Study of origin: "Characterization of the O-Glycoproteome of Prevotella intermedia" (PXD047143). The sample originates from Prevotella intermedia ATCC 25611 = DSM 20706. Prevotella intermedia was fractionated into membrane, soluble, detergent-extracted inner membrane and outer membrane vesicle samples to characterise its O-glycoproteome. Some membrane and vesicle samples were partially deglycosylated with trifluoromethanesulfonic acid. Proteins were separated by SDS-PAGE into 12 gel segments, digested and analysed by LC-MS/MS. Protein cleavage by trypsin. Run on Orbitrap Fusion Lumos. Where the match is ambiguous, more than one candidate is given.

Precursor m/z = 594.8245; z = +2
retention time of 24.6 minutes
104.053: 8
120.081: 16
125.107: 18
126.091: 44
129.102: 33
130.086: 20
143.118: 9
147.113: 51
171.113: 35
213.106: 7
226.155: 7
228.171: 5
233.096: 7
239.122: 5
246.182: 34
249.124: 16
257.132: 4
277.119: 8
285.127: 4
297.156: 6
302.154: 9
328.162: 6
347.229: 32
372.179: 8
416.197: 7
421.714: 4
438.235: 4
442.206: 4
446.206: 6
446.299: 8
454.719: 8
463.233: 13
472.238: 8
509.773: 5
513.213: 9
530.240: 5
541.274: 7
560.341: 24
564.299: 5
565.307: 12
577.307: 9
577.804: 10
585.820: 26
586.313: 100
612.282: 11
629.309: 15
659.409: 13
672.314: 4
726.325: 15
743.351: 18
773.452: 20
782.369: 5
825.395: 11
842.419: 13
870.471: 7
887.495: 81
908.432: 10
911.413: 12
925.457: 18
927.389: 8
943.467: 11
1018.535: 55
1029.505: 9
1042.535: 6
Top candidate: [Acetyl]-KMNNVNVTVK (0.90)
Precursor error: +1.0 ppm
Intensity explained: 76%
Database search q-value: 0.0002
Neutral mass: 1187.634 Da
Assignments: {"prec-NH3^2+": 586.313, "y_8": 887.495, "y_9": 1018.535, "y_1": 147.113, "b_1": 171.113, "y_2": 246.182, "y_1-H2O": 129.102, "y_3": 347.229, "prec-H2O^2+": 585.820, "y_5": 560.341, "y_1-NH3": 130.086, "y_7": 773.452, "b_6": 743.351, "b_8-H2O": 925.457, "b_6-NH3": 726.325, "b_5": 629.309, "b_7": 842.419, "y_6": 659.409, "b_8-H2O^2+": 463.233, "b_8": 943.467, "b_5-NH3": 612.282, "b_7-NH3": 825.395, "b_4-NH3": 513.213, "a_1": 143.118, "b_2": 302.154, "y_4": 446.299, "b_8^2+": 472.238, "immonium M": 104.053, "b_6^2+": 372.179, "y_8-NH3": 870.471, "b_3": 416.197, "int NNV": 328.162, "b_9": 1042.535, "b_4": 530.240, "y_9^2+": 509.773, "y_2-H2O": 228.171, "b_7^2+": 421.714, "b_2-NH3": 285.127, "int NNVN": 442.206}